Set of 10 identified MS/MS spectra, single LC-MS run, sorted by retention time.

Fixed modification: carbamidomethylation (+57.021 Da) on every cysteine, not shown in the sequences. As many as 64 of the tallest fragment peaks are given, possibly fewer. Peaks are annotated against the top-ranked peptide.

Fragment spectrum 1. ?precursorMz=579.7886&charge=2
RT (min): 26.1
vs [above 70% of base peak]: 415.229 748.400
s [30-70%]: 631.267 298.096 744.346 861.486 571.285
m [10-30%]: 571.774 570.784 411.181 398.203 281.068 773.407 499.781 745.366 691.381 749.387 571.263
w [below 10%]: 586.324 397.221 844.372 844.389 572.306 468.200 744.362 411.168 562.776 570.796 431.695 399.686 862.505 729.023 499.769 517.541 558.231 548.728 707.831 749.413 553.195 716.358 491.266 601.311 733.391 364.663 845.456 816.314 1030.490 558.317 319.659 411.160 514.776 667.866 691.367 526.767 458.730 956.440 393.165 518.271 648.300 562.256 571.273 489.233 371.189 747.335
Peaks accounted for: 298.096 b2; 393.165 b3-H2O; 397.221 y4-H2O; 398.203 y4-NH3; 411.181 b3; 415.229 y4; 468.200 b4; 491.266 y9-NH3(2+); 499.769 y9(2+); 570.784 prec-H2O(2+); 571.273 prec-NH3(2+); 631.267 b5; 691.381 y6; 716.358 a6; 744.346 b6; 748.400 y7; 861.486 y8
Proposed sequence: CHLGYIPNGK
Estimated probability: 99%

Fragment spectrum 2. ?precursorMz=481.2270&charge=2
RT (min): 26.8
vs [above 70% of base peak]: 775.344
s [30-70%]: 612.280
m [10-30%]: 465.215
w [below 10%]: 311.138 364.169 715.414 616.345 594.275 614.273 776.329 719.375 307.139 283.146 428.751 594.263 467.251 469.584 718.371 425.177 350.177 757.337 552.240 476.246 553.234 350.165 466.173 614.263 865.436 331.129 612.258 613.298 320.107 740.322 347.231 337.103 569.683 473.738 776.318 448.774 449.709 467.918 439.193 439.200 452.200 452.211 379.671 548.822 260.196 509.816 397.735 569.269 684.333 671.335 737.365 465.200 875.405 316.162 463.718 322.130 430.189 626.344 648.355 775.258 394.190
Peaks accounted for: 283.146 internal YF-CO; 307.139 y2; 311.138 internal YF; 350.165 b3; 364.169 y3; 465.215 y4; 466.173 internal FTGC; 594.275 y5-H2O; 612.280 y5; 757.337 y6-H2O; 775.344 y6
Proposed sequence: SVYFTGCK
Estimated probability: 99%

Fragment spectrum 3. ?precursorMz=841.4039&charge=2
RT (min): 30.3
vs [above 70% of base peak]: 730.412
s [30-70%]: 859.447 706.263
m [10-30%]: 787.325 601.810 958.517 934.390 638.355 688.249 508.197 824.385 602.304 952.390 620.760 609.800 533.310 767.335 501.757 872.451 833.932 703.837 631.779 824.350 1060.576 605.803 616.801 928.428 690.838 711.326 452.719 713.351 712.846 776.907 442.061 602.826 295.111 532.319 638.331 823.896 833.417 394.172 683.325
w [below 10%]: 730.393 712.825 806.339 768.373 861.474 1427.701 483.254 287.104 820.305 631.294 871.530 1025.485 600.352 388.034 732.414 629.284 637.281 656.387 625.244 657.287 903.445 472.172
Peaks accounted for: 483.254 internal PTGNL; 508.197 b4; 532.319 y5; 703.837 y13-H2O(2+); 706.263 b6-H2O; 712.846 y13(2+); 713.351 y13(2+) 13C; 730.412 y7; 768.373 y14-NH3(2+); 859.447 y8; 934.390 b8-H2O; 952.390 b8; 958.517 y9
Proposed sequence: EQYSDTVEPTGNLTK
Estimated probability: 90%

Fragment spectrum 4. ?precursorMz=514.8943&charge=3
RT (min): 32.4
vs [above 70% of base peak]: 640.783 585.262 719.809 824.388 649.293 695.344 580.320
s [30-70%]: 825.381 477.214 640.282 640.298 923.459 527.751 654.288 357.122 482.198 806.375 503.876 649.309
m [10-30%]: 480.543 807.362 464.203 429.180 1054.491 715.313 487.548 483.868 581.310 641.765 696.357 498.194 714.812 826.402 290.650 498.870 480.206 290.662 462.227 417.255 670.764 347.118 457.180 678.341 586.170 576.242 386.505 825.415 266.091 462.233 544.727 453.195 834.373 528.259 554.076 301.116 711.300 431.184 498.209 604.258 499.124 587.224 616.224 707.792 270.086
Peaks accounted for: 290.662 y4(2+); 357.122 b3-NH3; 417.255 y3; 462.233 y7(2+); 527.751 y8(2+); 580.320 y4; 585.262 y9(2+); 640.298 y10-H2O(2+); 640.783 y10-NH3(2+); 641.765 b10(2+); 649.293 y10(2+); 695.344 y5; 714.812 y11(2+); 715.313 y11(2+) 13C; 806.375 y6-H2O; 807.362 y6-NH3; 824.388 y6; 923.459 y7; 1054.491 y8
Proposed sequence: NMQDMVEDYRNK
Estimated probability: 99%

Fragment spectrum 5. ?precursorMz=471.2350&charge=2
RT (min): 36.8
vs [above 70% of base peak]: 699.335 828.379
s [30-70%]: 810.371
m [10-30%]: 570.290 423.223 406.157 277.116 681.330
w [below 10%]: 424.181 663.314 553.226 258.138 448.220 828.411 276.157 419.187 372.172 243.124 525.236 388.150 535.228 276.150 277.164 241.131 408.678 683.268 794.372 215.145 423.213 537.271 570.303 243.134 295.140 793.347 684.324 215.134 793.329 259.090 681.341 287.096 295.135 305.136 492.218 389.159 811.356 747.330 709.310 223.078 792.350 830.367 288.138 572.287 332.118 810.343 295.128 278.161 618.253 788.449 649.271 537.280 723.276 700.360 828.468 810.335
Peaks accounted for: 243.134 b2; 259.090 internal EE; 276.157 y2; 277.116 internal EF; 372.172 b3; 423.223 y3; 553.226 internal EEFF; 570.290 y4; 681.330 y5-H2O; 699.335 y5; 810.371 y6-H2O; 811.356 y6-NH3; 828.379 y6
Proposed sequence: LEEFFEK
Estimated probability: 98%

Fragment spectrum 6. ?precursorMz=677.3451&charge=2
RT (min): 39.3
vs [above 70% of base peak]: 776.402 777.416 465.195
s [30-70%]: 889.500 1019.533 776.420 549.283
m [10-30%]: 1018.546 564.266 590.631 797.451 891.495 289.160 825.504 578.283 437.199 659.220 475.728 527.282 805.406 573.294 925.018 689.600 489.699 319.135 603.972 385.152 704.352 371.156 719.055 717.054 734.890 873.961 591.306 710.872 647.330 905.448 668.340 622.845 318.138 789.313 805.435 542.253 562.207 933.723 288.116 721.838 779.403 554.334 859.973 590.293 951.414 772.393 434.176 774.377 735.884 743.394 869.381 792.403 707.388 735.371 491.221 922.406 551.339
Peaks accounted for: 289.160 y3; 465.195 b4; 549.283 y5; 578.283 b5; 591.306 y10(2+); 668.340 prec-H2O(2+); 776.402 y7; 777.416 a7; 805.406 b7; 889.500 y8; 1018.546 y9
Proposed sequence: ATYEIVQLM[+15.9949]GGR
Estimated probability: 99%

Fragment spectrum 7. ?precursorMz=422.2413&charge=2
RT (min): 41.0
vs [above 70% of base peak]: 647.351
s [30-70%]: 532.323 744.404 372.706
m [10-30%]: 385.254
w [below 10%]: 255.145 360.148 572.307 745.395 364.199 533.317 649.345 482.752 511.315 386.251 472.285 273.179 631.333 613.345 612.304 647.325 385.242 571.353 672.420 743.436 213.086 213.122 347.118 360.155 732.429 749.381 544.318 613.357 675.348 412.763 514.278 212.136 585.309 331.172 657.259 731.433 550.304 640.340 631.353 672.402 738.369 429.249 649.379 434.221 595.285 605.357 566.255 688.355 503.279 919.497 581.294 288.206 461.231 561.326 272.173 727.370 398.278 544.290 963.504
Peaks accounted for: 213.086 internal PD; 255.145 y2-NH3; 272.173 y2; 360.155 internal PDF; 372.706 y6(2+); 385.254 y3; 532.323 y4; 572.307 b5; 647.351 y5; 727.370 y6-NH3; 744.404 y6
Proposed sequence: VPDFLPR
Estimated probability: 99%
Probably mixed in: VATVSLPR, charge 2, m/z 421.76; its peaks: 472.285 y4; 571.353 y5; 672.402 y6; 743.436 y7

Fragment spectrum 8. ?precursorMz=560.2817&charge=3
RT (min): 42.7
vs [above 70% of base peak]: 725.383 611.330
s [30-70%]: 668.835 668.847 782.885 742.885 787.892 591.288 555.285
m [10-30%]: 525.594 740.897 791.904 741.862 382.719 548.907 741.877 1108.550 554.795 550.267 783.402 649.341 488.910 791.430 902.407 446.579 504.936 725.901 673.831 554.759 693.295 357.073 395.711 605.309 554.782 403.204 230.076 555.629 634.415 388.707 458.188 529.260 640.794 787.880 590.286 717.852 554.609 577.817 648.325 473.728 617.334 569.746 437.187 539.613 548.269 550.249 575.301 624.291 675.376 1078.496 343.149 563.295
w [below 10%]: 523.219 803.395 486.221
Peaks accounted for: 230.076 b2; 458.188 b4; 554.609 prec-NH3(3+); 554.782 y9(2+); 611.330 y10(2+); 634.415 y5; 668.835 y11(2+); 725.383 y12(2+); 782.885 y13(2+); 1108.550 y9
Proposed sequence: NDLDLTEDERFAIK
Estimated probability: 90%

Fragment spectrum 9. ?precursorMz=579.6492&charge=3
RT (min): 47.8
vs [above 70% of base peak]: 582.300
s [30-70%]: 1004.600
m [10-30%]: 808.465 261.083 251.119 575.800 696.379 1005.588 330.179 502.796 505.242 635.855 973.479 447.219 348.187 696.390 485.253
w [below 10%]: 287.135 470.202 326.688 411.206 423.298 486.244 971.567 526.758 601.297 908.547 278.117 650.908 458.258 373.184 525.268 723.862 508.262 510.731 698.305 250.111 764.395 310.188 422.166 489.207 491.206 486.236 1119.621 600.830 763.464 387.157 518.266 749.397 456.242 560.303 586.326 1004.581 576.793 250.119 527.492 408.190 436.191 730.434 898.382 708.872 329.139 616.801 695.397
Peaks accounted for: 250.119 a2; 261.083 b2-NH3; 278.117 b2; 330.179 y4-H2O; 348.187 y4; 373.184 b3-H2O; 423.298 internal PVII; 485.253 y5; 502.796 y10(2+); 505.242 b4; 560.303 y11(2+); 582.300 y6; 601.297 b5-NH3; 695.397 y7; 808.465 y8; 1004.581 y10; 1119.621 y11
Proposed sequence: NYINLDPVIIPHSGGK
Estimated probability: 99%

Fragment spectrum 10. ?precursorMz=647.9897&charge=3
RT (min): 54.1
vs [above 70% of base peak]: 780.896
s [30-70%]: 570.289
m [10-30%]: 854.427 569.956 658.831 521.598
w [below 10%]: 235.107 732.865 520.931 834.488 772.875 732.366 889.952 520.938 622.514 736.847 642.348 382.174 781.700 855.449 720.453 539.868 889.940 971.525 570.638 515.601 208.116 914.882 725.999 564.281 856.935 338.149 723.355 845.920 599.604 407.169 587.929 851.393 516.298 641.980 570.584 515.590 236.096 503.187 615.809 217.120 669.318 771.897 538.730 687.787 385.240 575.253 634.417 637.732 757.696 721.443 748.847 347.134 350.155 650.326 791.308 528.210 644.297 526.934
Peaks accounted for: 235.107 b2; 382.174 b3; 520.931 y13(3+); 569.956 y14(3+); 570.289 y14(3+) 13C; 641.980 prec-H2O(3+); 650.326 y11-NH3(2+); 658.831 y11(2+); 720.453 y6; 723.355 y12-H2O(2+); 732.366 y12(2+); 732.865 y12(2+) 13C; 771.897 y13-H2O(2+); 780.896 y13(2+); 834.488 y7; 845.920 y14-NH3(2+); 854.427 y14(2+); 889.952 y15(2+); 971.525 y8
Proposed sequence: YAFPFSEEHNSVVLFR
Estimated probability: 99%

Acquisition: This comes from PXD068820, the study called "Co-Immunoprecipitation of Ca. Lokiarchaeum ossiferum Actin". Sample: Candidatus Lokiarchaeum ossiferum. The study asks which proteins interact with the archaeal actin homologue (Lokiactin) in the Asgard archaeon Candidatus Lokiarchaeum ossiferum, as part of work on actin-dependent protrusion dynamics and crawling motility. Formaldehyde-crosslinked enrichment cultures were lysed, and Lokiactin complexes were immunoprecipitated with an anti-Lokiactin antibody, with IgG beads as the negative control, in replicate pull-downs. Mild formaldehyde crosslinking, detergent lysis, anti-Lokiactin or IgG magnetic-bead IP; on-bead LysC/trypsin digestion, C18 StageTips; nanoLC (Aurora C18, 60 min gradient) on timsTOF HT in DDA-PASEF mode; FragPipe label-free quantification. The sample: material: formaldehyde-crosslinked cell lysate; treatment: anti-Lokiactin antibody pull-down; extract: immunoprecipitation, on-bead digest. enzyme=trypsin. Spectra from timsTOF HT.